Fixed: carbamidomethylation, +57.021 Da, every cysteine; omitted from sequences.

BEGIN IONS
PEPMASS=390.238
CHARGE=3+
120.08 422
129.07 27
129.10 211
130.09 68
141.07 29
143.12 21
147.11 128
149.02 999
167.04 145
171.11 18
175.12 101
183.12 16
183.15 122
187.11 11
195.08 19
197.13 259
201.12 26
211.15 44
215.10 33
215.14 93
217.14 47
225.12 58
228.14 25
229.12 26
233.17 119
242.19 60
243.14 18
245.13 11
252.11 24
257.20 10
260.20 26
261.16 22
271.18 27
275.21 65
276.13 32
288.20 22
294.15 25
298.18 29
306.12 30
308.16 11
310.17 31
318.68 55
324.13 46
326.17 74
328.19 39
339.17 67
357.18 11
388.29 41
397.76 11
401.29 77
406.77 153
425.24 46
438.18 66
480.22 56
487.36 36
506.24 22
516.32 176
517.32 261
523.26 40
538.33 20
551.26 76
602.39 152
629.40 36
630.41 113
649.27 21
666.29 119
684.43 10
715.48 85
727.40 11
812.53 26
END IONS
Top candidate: ELNPLDVLKK (99%)
PTMs: none | Calculated monoisotopic mass: 1167.6863 Da | Intensity explained: 23% | Bonds covered: 8 of 9 | Residues the ladder does not order: E1-L2
Fragment assignments: 147.11 y1 +K | 275.21 y2 +K | 388.29 y3 +L | 487.36 y4 +V | 602.39 y5 +D | 715.48 y6 +L | 812.53 y7 +P | 406.77 y7^2+ | 243.14 b2 +EL | 357.18 b3 +N | 129.10 y1-H2O | 130.09 y1-NH3 | 257.20 y2-H2O | 397.76 y7-H2O^2+ | 225.12 b2-H2O | 339.17 b3-H2O | 215.14 a2

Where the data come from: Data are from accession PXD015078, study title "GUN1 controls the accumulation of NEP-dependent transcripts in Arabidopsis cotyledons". organism=Arabidopsis thaliana. Sample conditions: strain: Col-0; genotype: wild type; material: seedlings (cotyledons); treatment: lincomycin; time: 6 days after sowing; extract: soluble protein fraction. The protein sample was treated with trypsin for digestion. The spectra were recorded on Q Exactive.